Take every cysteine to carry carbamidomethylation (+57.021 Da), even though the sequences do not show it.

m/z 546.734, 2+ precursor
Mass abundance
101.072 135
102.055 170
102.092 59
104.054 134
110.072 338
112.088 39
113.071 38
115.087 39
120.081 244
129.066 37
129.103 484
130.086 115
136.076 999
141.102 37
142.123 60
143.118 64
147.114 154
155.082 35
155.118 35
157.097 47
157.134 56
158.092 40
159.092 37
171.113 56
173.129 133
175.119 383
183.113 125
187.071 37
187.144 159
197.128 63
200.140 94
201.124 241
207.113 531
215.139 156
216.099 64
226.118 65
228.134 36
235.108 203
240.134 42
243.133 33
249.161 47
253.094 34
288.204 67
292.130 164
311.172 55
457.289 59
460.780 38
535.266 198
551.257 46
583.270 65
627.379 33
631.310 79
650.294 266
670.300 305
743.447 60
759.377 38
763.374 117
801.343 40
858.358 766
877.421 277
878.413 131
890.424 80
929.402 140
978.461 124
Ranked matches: {"YAGMSTCFR": 0.99}
Modified residues: only the fixed ones
Formula: C46H69N13O14S2
Monoisotopic mass: 1091.4528 Da
Explained intensity: 47%
Backbone bonds with an ion: 6 of 8
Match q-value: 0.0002
From protein: serine--tRNA ligase (Tb11.02.5020, Q384V4)
Precursor neutral mass: 1091.453 Da
Fragment matches:
| m/z | ion |
|---|---|
| 101.072 | internal AG-CO |
| 104.054 | imm M |
| 112.088 | imm R-NH3 |
| 120.081 | imm F |
| 129.066 | internal AG |
| 136.076 | imm Y |
| 158.092 | y1-NH3 |
| 175.119 | y1 |
| 207.113 | a2 |
| 235.108 | b2 |
| 292.130 | b3 |
| 583.270 | y4 |
| 670.300 | y5 |
| 801.343 | y6 |
| 858.358 | y7 |
| 929.402 | y8 |

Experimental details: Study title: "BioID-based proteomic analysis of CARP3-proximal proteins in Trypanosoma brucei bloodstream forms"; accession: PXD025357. The sample under study is from Trypanosoma brucei. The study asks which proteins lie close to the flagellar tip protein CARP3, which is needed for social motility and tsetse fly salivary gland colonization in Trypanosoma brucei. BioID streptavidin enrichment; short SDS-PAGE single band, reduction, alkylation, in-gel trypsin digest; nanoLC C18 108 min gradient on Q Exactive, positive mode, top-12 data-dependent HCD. Protein digestion was performed with trypsin. MS/MS acquired on Q Exactive. Fragments with a clear isotope pattern were recalculated as singly charged ions.